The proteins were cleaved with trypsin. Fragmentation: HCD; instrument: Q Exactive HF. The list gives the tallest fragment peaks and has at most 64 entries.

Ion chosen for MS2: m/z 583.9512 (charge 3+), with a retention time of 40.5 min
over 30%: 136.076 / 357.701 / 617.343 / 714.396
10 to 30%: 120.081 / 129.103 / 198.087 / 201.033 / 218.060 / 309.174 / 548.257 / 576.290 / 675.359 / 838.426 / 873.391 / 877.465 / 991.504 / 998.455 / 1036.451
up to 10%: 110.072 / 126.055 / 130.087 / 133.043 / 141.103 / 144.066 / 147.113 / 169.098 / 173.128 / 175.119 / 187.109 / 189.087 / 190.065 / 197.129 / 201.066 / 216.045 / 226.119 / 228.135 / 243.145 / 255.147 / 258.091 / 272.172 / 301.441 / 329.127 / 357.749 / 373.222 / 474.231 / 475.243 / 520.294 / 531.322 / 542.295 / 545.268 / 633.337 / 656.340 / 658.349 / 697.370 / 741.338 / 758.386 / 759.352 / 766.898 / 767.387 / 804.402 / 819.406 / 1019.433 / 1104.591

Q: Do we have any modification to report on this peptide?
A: Yes. Modification entry: carbamidomethylation on C2.

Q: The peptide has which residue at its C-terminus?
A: Arginine, symbol R.

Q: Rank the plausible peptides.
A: GC[+57.0215]ADNKLNYPPFTPR
Certainty: 99%

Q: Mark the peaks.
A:
- y5, 617.343
- y6, 714.396
- y6(2+), 357.701
- Y immonium, 136.076
- y5(2+), 309.174
- b2, 218.060
- b8, 873.391
- y8, 991.504
- b9, 1036.451
- y7, 877.465
- F immonium, 120.081
- a2, 190.065
- y9, 1104.591
- y4, 520.294
- y2, 272.172
- y1, 175.119
- b7, 759.352
- C(cam) immonium, 133.043
- b9-NH3, 1019.433
- internal LN, 228.135
- y2-NH3, 255.147
- y3, 373.222
- internal NK, 243.145
- b7-H2O, 741.338
- y13(2+), 766.898
- y6-NH3, 697.370
- y13-NH3(2+), 758.386